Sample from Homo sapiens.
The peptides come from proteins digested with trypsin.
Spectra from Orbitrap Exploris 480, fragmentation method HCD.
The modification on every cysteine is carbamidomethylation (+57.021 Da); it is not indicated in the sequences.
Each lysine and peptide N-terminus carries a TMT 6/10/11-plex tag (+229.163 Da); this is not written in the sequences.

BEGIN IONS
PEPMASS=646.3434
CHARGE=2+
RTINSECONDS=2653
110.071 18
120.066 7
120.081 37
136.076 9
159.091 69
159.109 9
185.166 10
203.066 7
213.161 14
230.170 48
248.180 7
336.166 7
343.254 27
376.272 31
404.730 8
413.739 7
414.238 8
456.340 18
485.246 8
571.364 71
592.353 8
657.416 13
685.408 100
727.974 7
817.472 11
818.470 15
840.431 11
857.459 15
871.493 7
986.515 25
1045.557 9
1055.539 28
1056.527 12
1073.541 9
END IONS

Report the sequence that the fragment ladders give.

The uncharged mass of the precursor at m/z 646.3434 (2+) is 1290.672 Da.

Here is the b series, read from the N-terminus and starting from a proton (1.007):
b1 343.254: +342.247 = L/I with the terminal +229.16
b2 456.340: +113.086 = L/I
b3 571.364: +115.024 = D
b4 685.408: +114.044 = N
b5 871.493: +186.085 = W
b6 986.515: +115.022 = D
b7 1073.541: +87.026 = S
Between the last b ion and the whole peptide (MH+ - H2O): 200.13 = maybe L/I + S, or T + V; order not shown

What the steps support is LLDNWDS<200.13>; they leave the rest open. L = Leu or Ile.

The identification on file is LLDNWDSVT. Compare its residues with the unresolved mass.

- VT: calculated 200.116, observed 200.13
Its calculated mass is 1290.666 Da, and the precursor gives 1290.672.

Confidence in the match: 0.90
Ions assigned: 120.066 y1, 159.091 imm W, 203.066 DS internal, 230.170 cleaved tag, 343.254 b1, 456.340 b2, 571.364 b3, 657.416 a4, 685.408 b4, 871.493 b5, 986.515 b6, 1045.557 a7, 1055.539 b7-H2O, 1056.527 b7-NH3, 1073.541 b7